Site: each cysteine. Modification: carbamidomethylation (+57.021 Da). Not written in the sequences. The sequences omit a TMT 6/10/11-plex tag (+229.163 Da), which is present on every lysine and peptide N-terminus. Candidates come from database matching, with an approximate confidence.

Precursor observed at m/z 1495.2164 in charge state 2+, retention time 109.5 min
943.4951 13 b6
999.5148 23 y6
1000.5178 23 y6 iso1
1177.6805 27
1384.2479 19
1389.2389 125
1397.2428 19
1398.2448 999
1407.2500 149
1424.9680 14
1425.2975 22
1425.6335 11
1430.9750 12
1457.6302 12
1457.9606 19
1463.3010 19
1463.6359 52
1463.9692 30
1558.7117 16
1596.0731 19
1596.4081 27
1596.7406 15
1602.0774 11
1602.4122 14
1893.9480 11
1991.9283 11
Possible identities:
#1 NVEELES(ph)LKS(ph)AGDTNNMYK (prob. 55%)
#2 anything else (prob. 45%)
Precursor neutral mass: 2988.418 Da

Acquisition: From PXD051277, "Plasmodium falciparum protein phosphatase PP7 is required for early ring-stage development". The analysed material came from Plasmodium falciparum 3D7. Sample conditions: strain: 3D7 DiCre PP7-HA:loxP; material: schizonts (saponin-lysed parasite pellet); medium: RPMI 1640 with Albumax II in human erythrocytes; extract: SMOAC phosphopeptide enrichment, basic reversed-phase fractionation; tmt channels: vehicle (DMSO) vs rapamycin-induced PP7 disruption, 5 each; fraction: fraction 4. Digestion: trypsin. The instrument in this experiment was Orbitrap Eclipse; ions were fragmented by CID.